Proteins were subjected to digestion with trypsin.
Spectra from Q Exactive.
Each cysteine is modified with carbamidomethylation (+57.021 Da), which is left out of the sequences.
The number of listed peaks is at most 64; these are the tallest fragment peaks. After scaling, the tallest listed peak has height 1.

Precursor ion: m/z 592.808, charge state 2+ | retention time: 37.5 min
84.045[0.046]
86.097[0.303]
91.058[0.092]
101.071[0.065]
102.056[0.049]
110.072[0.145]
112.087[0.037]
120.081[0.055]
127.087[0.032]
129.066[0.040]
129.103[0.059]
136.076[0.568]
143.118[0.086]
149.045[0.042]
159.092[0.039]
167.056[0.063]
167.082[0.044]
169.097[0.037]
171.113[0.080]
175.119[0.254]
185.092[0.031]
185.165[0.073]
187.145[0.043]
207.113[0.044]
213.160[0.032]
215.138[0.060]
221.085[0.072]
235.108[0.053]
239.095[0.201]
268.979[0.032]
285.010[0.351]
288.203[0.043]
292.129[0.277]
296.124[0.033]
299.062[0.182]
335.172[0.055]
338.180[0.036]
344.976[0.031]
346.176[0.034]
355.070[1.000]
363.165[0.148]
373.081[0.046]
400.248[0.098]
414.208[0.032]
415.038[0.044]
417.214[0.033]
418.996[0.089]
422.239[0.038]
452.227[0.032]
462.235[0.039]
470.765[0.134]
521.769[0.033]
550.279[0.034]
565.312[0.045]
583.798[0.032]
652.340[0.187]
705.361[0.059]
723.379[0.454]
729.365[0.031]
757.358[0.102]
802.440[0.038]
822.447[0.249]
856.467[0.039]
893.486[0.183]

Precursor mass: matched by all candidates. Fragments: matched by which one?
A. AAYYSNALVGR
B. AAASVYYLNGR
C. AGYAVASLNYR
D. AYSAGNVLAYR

Answer: C (AGYAVASLNYR). Matched b and y fragment ions: 2 for A, 2 for B, 12 for C and 3 for D.

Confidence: 99%
Ion assignments: immonium L/I 86.097 | a2 101.071 | immonium R-NH3 112.087 | b2 129.066 | immonium Y 136.076 | int(AV-CO) 143.118 | int(AV) 171.113 | y1 175.119 | int(YA-CO) 207.113 | int(YA) 235.108 | b3 292.129 | a4 335.172 | y2 338.180 | b4 363.165 | y3 452.227 | b5 462.235 | y4 565.312 | parent-H2O²⁺ 583.798 | y5 652.340 | y6-H2O 705.361 | y6 723.379 | y7 822.447 | y8 893.486